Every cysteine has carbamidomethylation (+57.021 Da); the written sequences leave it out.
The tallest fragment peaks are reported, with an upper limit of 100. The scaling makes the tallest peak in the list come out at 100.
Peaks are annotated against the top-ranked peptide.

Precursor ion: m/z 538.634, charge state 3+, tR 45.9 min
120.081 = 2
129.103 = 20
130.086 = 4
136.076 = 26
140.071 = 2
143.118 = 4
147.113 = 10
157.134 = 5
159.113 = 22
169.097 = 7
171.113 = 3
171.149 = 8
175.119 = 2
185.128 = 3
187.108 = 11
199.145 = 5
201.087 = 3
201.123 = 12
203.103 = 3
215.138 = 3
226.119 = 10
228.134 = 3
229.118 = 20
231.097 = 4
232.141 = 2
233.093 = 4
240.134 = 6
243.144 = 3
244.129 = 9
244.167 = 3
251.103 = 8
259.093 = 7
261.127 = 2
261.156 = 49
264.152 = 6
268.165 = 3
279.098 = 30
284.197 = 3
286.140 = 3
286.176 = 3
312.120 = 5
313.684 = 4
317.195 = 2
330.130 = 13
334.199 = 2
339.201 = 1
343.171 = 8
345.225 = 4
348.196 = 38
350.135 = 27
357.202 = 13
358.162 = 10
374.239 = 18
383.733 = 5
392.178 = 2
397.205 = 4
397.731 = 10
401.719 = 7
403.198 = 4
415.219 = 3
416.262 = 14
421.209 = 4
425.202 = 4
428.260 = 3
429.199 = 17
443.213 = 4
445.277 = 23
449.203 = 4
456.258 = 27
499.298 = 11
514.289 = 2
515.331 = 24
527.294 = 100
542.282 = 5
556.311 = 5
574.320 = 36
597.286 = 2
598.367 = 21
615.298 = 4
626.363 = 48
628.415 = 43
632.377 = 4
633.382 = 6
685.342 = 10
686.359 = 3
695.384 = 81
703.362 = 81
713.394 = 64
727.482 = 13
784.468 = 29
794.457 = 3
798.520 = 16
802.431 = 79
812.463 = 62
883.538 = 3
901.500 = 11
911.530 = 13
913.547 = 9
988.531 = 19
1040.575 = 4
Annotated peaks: 129.103 y1-H2O, 130.086 y1-NH3, 143.118 internal AV-CO, 147.113 y1, 157.134 internal IA-CO, 159.113 internal VS-CO, 169.097 internal VS-H2O, 171.113 internal AV, 171.149 internal VV-CO, 185.128 internal IA, 187.108 internal VS, 199.145 internal VV, 201.087 internal EA, 201.123 internal VE-CO, 228.134 internal IN, 229.118 internal VE, 231.097 internal EE-CO, 243.144 y2-H2O, 244.129 y2-NH3, 259.093 internal EE, 261.156 y2, 264.152 b5++, 268.165 internal VSV-H2O, 284.197 internal IAV, 286.176 internal VSV, 312.120 internal EEA-H2O, 313.684 b6++, 330.130 internal EEA, 343.171 b3, 348.196 b7-H2O++, 357.202 b7++, 358.162 internal VEE, 374.239 y3, 397.731 b8-H2O++, 401.719 y7++, 415.219 internal SVVE, 428.260 a4, 429.199 internal VEEA, 443.213 internal EEAI, 445.277 y4, 456.258 b4, 499.298 a5, 527.294 b5, 556.311 y5-H2O, 574.320 y5, 598.367 a6, 626.363 b6, 695.384 b7-H2O, 703.362 y6, 713.394 b7, 784.468 a8, 794.457 b8-H2O, 802.431 y7, 812.463 b8, 883.538 a9, 901.500 y8, 911.530 b9, 988.531 y9, 1040.575 b10
Putative IDs:
1. RGEIAVSVVEEAINK - almost certain, 99%
Chemical formula: C69H120N20O24 | Matched intensity: 77% | Bonds covered: 12 of 14 | Species: Photorhabdus laumondii | Stretches of unproven order: R1-E3
Likely interfering peptide: YDAVLVAIGR [z=2] - 175.119 y1, 232.141 y2, 279.098 b2, 345.225 y3, 350.135 b3, 416.262 y4, 449.203 b4, 515.331 y5, 628.415 y6, 727.482 y7, 798.520 y8, 913.547 y9

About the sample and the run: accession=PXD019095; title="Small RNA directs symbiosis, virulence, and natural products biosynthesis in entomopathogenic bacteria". The sample was sourced from Photorhabdus laumondii. Protease: trypsin. Acquired on Q Exactive.